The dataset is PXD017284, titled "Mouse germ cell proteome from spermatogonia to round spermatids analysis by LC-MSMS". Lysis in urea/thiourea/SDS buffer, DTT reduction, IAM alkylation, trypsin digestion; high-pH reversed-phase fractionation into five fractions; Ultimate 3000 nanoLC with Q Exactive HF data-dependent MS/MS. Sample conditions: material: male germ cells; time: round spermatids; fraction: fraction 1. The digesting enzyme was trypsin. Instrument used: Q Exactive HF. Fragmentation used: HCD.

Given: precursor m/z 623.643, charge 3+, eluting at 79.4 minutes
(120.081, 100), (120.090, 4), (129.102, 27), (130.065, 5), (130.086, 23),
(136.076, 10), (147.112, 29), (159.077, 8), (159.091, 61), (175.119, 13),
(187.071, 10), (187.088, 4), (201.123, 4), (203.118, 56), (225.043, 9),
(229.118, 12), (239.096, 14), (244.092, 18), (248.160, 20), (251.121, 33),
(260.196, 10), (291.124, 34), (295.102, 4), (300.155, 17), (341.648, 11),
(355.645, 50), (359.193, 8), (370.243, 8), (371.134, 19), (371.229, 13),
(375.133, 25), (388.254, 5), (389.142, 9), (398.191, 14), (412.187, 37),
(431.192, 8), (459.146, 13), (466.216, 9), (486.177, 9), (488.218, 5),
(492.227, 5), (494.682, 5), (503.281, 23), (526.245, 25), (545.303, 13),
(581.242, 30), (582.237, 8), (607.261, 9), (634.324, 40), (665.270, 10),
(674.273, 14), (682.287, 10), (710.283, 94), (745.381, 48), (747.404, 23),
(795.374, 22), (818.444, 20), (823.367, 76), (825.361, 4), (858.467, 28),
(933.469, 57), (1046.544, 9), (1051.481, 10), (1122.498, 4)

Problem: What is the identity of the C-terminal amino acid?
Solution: That is lysine (K).

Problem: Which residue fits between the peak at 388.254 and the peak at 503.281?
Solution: A difference of 115.027 is observed; it matches aspartate (D), residue mass 115.027.

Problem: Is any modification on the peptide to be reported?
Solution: No, nothing to report.

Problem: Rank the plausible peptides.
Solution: GRHDDELIDALMDQLK (near certain)

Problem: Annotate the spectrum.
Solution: y1 (147.112), y2 (260.196), y3 (388.254), y4 (503.281), y5 (634.324), y6 (747.404), y7 (818.444), y8 (933.469), y9 (1046.544), b4 (466.216), b5 (581.242), b5++ (291.124), b6 (710.283), b6++ (355.645), b7 (823.367), b7++ (412.187), b9 (1051.481), b9++ (526.245), y1-H2O (129.102), y1-NH3 (130.086), y3-H2O (370.243), y3-NH3 (371.229), a6 (682.287), a7 (795.374), internal DA-CO (159.077), internal DA (187.071), internal ID-CO (201.123), internal ID (229.118), internal DQ (244.092), internal IDA (300.155), internal MDQ (375.133), internal DALM (431.192), internal LMDQ (488.218)

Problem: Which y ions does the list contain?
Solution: y1, y2, y3, y4, y5, y6, y7, y8 and y9.